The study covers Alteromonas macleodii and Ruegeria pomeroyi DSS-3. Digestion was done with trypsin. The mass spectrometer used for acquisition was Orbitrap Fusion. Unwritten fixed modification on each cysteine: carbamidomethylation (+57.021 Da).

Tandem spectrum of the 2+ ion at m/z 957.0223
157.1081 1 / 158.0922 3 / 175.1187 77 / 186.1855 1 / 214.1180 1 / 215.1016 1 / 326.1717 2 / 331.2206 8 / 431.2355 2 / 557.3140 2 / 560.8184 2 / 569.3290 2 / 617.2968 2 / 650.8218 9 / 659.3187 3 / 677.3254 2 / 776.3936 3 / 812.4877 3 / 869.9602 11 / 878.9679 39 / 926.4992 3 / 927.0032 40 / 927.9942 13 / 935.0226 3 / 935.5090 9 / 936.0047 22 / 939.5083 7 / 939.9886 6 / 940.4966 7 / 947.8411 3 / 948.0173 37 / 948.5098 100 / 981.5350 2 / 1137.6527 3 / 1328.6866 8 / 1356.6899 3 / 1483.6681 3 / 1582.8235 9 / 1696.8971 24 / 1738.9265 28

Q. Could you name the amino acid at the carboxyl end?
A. Arginine, written R.

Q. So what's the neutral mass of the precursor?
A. 1912.030 Da, the result of (m/z minus 1.00728) times 2.

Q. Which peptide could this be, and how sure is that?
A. VGGATYQVPVEVRPERR, probability 0.99

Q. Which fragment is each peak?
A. prec-17^2+ at 948.5098, y_1 at 175.1187, y_15^2+ at 878.9679, prec-18^2+ at 948.0173, b_16 at 1738.9265, b_16^2+ at 869.9602, b_15 at 1582.8235, y_2 at 331.2206, y_9 at 1137.6527, y_6 at 812.4877, b_8 at 776.3936, y_1-17 at 158.0922, b_7-18 at 659.3187, y_9^2+ at 569.3290, b_7 at 677.3254, y_4 at 557.3140, y_9-17^2+ at 560.8184, PVE internal at 326.1717, y_1-18 at 157.1081, b_3 at 214.1180